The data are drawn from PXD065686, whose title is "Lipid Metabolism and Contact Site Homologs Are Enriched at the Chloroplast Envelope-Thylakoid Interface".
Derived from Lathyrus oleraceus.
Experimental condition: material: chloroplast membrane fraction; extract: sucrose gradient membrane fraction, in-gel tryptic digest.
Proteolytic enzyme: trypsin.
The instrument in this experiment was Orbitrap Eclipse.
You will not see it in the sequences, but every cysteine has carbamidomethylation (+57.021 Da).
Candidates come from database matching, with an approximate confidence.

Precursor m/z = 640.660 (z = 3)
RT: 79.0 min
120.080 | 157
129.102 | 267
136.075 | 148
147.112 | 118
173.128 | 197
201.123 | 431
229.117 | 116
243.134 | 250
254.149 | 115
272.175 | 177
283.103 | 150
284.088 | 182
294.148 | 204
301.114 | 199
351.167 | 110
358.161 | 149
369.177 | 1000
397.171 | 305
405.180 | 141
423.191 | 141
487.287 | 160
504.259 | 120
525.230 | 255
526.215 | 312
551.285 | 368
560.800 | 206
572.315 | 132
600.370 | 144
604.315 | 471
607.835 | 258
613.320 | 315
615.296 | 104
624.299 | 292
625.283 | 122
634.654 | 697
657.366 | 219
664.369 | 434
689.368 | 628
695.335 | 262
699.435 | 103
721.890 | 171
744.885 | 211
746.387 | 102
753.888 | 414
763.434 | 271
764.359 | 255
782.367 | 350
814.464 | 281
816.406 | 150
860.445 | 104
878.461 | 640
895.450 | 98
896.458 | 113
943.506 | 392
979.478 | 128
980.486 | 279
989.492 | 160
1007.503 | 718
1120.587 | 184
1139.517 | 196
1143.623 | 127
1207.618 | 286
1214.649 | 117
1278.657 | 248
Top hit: QGDIEVASLEDVIKEM[Oxidation]K
Confidence: secure, 99%
Chemical formula: C81H138N20O31S
Bond coverage: 15 of 16
Protein: Protein TIC 22-like, chloroplastic (KIW84_071927, A0A9D4VM10)
Residues: 229-245
What each peak is: y1-H2O 129.102, y1 147.112, int SL-CO 173.128, int SL 201.123, int DI 229.117, int IE 243.134, b3-H2O 283.103, b3-NH3 284.088, y2 294.148, b3 301.114, int DIE 358.161, b4-NH3 397.171, y3-H2O 405.180, y3 423.191, y4-CH4SO 487.287, y8^2+ 504.259, b5-H2O 525.230, b5-NH3 526.215, y4 551.285, y9^2+ 560.800, y10-CH4SO^2+ 572.315, y5-CH4SO 600.370, y10^2+ 604.315, b6-H2O 624.299, b6-NH3 625.283, parent-H2O^3+ 634.654, y12-CH4SO^2+ 657.366, y5 664.369, y12^2+ 689.368, b7-H2O 695.335, y6-CH4SO 699.435, y13-CH4SO^2+ 721.890, y13-H2O^2+ 744.885, y13^2+ 753.888, y6 763.434, b8-H2O 782.367, y7-CH4SO 814.464, y7-H2O 860.445, y7 878.461, b9-H2O 895.450, y16^2+ 896.458, y8-CH4SO 943.506, y8-H2O 989.492, y8 1007.503, y9 1120.587, b11-H2O 1139.517, y10-CH4SO 1143.623, y10 1207.618, y11 1278.657